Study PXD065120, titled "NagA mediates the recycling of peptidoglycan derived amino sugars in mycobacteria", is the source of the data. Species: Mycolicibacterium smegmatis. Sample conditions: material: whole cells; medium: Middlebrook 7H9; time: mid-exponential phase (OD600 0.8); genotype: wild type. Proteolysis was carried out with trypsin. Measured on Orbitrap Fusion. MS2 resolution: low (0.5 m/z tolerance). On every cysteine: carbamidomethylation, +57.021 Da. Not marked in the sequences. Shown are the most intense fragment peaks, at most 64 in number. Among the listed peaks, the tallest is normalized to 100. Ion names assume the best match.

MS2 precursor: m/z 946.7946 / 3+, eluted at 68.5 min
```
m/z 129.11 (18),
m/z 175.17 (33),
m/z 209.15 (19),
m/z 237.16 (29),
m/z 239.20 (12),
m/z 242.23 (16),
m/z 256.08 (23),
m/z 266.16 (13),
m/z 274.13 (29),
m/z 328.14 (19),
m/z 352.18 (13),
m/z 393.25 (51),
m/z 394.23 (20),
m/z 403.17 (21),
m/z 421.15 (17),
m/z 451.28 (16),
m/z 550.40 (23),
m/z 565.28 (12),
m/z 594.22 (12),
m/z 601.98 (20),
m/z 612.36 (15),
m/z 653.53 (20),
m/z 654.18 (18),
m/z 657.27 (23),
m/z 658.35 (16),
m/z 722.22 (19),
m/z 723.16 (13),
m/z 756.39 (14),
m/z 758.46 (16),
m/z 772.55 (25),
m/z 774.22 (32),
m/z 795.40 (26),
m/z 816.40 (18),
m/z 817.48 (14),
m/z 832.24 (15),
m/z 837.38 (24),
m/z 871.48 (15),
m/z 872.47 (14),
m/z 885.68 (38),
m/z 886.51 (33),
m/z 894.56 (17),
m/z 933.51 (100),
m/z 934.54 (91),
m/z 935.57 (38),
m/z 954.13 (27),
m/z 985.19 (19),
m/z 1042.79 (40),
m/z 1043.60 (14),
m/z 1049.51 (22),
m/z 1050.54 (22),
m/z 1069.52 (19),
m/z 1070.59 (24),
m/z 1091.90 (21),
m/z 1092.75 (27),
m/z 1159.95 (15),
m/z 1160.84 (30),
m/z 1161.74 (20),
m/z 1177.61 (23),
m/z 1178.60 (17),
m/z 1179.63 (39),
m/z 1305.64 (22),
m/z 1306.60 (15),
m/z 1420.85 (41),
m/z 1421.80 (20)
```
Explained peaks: 933.51 y9 | 393.25 y3 | 885.68 y16(2+) | 175.17 y1 | 274.13 b3 | 772.55 y14(2+) | 837.38 y15(2+) | 1177.61 y11 | 657.27 b6 | 256.08 b3-H2O | 1305.64 y12 | 403.17 b4-H2O | 1091.90 y20(2+) | 653.53 y12(2+) | 722.22 y13(2+) or y20-H2O(3+) | 1069.52 b10 | 816.40 b23(3+) | 1178.60 y11 M+1 | 421.15 b4 | 758.46 b14-H2O(2+) | 1159.95 y21(2+) | 1306.60 y12 M+1 | 871.48 b8 | 756.39 b7 | 565.28 y5
Top hit: DGTFVHVDVVPETHKEDPTGIGDAFR
Match confidence: firm
Modified residues: none
Molecular formula: C125H188N34O42
Matched intensity: 41%
Protein match: Adenosine kinase (MSMEG_4270, A0R059)
Residues: 235-260
Species: Mycolicibacterium smegmatis
Measured neutral mass: 2837.362 Da